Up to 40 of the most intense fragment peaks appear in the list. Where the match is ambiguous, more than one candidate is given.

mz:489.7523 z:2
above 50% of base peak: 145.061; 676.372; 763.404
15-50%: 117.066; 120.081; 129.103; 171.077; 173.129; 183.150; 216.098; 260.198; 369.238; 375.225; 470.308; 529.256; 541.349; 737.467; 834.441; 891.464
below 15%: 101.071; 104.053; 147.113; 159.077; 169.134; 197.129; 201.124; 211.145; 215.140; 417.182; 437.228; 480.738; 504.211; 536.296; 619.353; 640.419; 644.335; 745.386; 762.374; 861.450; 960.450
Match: SGASGMLDLK, 0.99
PTMs: none; Elemental formula: C40H71N11O15S; Monoisotopic mass: 977.4852 Da; Backbone bonds with an ion: 8 of 9; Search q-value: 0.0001; Protein: 5-amino-6-(D-ribitylamino)uracil--L-tyrosine 4-hydroxyphenyl transferase 1 (cofH1, Q6M161); Location: 263-272; Organism: Methanococcus maripaludis; Order not fixed by the main ion series: M6-L7
Peak identities: 147.113 y1 +K | 260.198 y2 +L | 375.225 y3 +D | 619.353 y5 +ML | 676.372 y6 +G | 763.404 y7 +S | 834.441 y8 +A | 891.464 y9 +G | 145.061 b2 +SG | 216.098 b3 +A | 129.103 y1-H2O | 745.386 y7-H2O | 437.228 y9-H2O^2 | 117.066 a2 | 159.077 internal AS | 417.182 internal GMLD | 104.053 immonium M

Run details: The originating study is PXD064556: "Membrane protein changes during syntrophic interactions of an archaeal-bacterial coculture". The study's record names Nitratidesulfovibrio vulgaris str. Hildenborough and Methanococcus maripaludis S2. The sample: treatment: monoculture; material: whole cells; medium: CCMA medium, anaerobic, 37 °C; time: stationary phase. The sample was digested using trypsin. Instrument used: Orbitrap Exploris 480. Fragmentation used: HCD.